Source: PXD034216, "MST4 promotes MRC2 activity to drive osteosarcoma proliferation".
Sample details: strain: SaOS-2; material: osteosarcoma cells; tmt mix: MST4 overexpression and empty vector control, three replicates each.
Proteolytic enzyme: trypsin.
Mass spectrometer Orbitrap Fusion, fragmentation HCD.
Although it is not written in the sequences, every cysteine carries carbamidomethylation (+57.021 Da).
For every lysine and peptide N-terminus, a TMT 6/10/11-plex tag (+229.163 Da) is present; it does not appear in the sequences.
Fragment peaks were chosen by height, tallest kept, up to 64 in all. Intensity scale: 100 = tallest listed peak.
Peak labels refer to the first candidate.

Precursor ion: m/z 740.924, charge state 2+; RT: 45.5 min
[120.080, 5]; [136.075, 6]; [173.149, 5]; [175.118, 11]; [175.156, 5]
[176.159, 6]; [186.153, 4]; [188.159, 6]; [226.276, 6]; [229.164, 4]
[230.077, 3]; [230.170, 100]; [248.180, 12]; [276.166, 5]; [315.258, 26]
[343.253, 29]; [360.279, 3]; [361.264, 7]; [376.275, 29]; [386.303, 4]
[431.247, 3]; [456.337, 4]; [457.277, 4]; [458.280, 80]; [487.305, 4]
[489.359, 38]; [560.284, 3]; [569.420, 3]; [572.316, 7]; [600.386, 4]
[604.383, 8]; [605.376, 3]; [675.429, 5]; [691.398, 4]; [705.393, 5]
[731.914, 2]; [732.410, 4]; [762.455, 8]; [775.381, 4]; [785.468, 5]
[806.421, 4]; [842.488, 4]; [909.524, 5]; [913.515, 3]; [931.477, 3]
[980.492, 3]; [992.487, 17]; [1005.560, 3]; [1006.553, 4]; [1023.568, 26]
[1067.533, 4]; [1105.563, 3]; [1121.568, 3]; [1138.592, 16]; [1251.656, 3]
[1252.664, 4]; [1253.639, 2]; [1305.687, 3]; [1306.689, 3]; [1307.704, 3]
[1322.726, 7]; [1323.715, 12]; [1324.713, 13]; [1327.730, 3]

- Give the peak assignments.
  376.275 y1; 489.359 y2; 604.383 y3; 675.429 y4; 762.455 y5; 909.524 y6; 1023.568 y7; 1138.592 y8; 343.253 b1; 458.280 b2; 806.421 b5; 992.487 b7; 1105.563 b8; 1005.560 y7-H2O; 1121.568 y8-NH3; 315.258 a1; 731.914 parent-H2O++; 732.410 parent-NH3++; 230.077 internal-N[Deamidated]N; 120.080 Imm-F; 230.170 tag ion

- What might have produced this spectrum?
  IN[Deamidated]NFSADIK
Confidence in the match: very high, 99%
Alternatives: none

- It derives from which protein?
  Plastin-3 (PLS3, P13797), residues 289 to 297.

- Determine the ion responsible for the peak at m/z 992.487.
  m/z 992.487: b7, the first 7 residues (INNFSAD), charge 1+.

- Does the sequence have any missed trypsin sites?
  No site was missed.

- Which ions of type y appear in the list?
  y1, y2, y3, y4, y5, y6, y7 and y8.